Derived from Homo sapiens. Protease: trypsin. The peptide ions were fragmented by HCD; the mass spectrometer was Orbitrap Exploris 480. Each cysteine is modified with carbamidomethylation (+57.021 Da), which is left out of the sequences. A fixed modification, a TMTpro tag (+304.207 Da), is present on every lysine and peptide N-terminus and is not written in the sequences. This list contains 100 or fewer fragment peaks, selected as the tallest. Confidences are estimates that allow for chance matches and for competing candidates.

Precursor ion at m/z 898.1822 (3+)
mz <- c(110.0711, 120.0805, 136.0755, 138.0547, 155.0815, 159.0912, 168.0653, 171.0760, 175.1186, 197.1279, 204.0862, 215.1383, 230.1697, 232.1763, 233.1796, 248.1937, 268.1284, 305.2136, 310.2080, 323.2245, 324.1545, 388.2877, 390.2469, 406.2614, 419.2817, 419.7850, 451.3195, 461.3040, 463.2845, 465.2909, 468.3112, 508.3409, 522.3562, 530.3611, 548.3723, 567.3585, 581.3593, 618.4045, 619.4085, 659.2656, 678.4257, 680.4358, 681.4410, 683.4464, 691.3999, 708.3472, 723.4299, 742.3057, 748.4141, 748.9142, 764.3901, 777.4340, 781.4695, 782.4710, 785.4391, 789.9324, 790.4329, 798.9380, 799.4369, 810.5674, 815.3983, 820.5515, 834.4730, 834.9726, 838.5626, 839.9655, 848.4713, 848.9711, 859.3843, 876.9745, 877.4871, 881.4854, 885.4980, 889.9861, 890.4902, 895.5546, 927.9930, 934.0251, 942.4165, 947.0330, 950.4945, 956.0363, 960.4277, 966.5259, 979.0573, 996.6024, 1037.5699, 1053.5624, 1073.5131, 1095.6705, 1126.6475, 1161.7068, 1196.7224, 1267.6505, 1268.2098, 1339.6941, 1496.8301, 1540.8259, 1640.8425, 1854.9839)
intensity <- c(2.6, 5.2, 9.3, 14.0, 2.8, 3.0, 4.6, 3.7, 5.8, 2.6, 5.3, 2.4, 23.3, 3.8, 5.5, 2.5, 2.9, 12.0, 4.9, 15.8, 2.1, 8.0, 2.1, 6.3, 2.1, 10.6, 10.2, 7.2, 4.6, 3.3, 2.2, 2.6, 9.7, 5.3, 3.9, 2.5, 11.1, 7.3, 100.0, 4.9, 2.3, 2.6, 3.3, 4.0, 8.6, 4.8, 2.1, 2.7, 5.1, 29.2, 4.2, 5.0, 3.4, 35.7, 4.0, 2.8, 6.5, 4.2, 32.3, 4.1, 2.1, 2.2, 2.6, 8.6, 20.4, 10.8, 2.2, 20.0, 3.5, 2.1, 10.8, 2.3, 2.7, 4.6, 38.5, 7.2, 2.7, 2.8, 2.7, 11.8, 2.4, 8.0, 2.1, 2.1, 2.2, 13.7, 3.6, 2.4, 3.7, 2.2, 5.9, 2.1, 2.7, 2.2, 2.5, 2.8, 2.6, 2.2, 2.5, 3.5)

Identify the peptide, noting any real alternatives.
TKPPEGYDTVTLYPKA
Conf.: 0.99

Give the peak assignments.
136.0755  imm(Y)
197.1279  int(TL-H2O)
215.1383  int(TL)
305.2136  cleaved tag
310.2080  y_3²⁺
324.1545  int(PPE)
406.2614  b_1
419.7850  b_2²⁺
468.3112  b_3²⁺
522.3562  y_2
530.3611  int(KP)
581.3593  b_5²⁺
619.4085  y_3
659.2656  int(PPEGYD)
691.3999  b_7²⁺
748.9142  b_8²⁺
782.4710  y_4
790.4329  b_9-H2O²⁺
799.4369  b_9²⁺
810.5674  a_2
820.5515  b_2-H2O
838.5626  b_2
839.9655  b_10-H2O²⁺
848.9711  b_10²⁺
890.4902  b_11-H2O²⁺
895.5546  y_5
927.9930  y_14²⁺
947.0330  b_12-H2O²⁺
956.0363  b_12²⁺
996.6024  y_6
1037.5699  b_13²⁺
1095.6705  y_7
1161.7068  b_5
1196.7224  y_8
1496.8301  b_8
1854.9839  y_14

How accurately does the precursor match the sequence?
From the calculated m/z, 898.1841, an error of -2.1 ppm follows.